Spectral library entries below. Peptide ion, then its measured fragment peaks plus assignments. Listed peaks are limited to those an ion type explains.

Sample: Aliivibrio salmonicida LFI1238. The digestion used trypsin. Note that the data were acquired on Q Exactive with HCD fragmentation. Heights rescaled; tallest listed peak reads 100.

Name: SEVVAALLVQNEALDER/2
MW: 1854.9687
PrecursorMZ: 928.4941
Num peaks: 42
143.118 5 int VA-CO
171.113 11 int VA
171.149 5 int VV-CO
175.119 33 y1+
185.128 5 int AL
189.087 12 a2+
199.144 6 int VV
201.123 5 int EV-CO
217.082 64 b2+
229.118 6 int EV
242.150 12 int VAA
256.165 9 int AAL
270.181 7 int VVA
298.140 10 b3-H2O+
304.161 100 y2+
316.150 60 b3+
341.218 7 int LVQ
355.234 10 int VAAL
369.249 6 int AALL
397.208 7 b4-H2O+
415.218 12 b4+
419.188 17 y3+
454.302 5 int LLVQ
468.245 14 b5-H2O+
486.256 12 b5+
532.273 9 y4+
539.282 19 b6-H2O+
557.293 25 b6+
603.309 18 y5+
652.367 9 b7-H2O+
670.377 18 b7+
732.352 8 y6+
783.461 8 b8+
846.394 25 y7+
956.442 11 y8-H2O+
957.430 15 y8-NH3+
974.453 34 y8+
1073.522 66 y9+
1186.607 52 y10+
1299.691 25 y11+
1370.728 20 y12+
1441.765 18 y13+
Estimated confidence: 0.99